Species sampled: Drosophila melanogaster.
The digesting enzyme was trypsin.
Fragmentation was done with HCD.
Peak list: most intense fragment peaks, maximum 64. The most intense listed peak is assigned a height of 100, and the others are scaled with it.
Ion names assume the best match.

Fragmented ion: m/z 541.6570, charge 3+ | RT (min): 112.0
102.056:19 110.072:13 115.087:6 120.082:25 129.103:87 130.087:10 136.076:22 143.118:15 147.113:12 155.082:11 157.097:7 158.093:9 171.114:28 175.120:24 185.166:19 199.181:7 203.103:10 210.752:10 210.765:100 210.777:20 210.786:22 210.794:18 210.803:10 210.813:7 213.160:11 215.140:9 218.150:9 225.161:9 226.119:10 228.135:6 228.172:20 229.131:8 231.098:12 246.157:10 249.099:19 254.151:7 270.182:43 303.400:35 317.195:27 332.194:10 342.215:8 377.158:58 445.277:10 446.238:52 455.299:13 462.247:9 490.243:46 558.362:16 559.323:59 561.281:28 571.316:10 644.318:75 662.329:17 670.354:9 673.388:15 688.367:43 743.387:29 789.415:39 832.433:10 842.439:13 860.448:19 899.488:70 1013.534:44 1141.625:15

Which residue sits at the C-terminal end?
Lysine, written K.

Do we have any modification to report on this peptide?
Negative.

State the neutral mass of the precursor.
The value is 1621.949 Da, the product of (m/z − 1.00728) and 3.

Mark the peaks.
- y1, 147.11
- y2, 218.15
- y3, 332.19
- y4, 445.28
- y5, 558.36
- y6, 673.39
- y8, 899.49
- y9, 1013.53
- y10, 1141.63
- y10^2, 571.32
- b2, 171.11
- b3, 270.18
- y1-H2O, 129.10
- y1-NH3, 130.09
- a2, 143.12
- int. VKN, 342.22
- int. LVKN, 455.30
- imm E, 102.06

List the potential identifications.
{"LGVLVKNPEDLLNAK": "secure, 99%"}